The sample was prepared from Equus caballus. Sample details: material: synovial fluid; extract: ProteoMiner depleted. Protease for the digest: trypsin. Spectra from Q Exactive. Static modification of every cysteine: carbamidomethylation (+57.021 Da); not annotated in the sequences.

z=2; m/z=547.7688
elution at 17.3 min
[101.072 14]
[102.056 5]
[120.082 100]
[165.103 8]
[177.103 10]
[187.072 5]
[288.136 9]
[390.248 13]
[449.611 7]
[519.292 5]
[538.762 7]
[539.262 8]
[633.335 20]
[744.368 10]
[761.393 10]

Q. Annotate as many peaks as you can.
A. 390.248 is y3 +SRK; 519.292 is y4 +E; 633.335 is y5 +N; 761.393 is y6 +Q; 187.072 is b2 +EG; 744.368 is y6-17; 102.056 is a1; 538.762 is precursor-18^2; 101.072 is Imm-Q; 120.082 is Imm-F; 539.262 is precursor-18^2 13C

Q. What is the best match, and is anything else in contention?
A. EGFQNESRK (confident)

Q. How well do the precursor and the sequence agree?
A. The error is +7.1 ppm relative to the theoretical m/z of 547.7649.

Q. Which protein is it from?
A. Guanylate binding protein 1 (GBP1, F7D8W6), residues 561 to 569.

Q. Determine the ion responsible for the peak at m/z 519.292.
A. Assignment for m/z 519.292: y4, i.e. the last 4 residues (ESRK), charge 1+.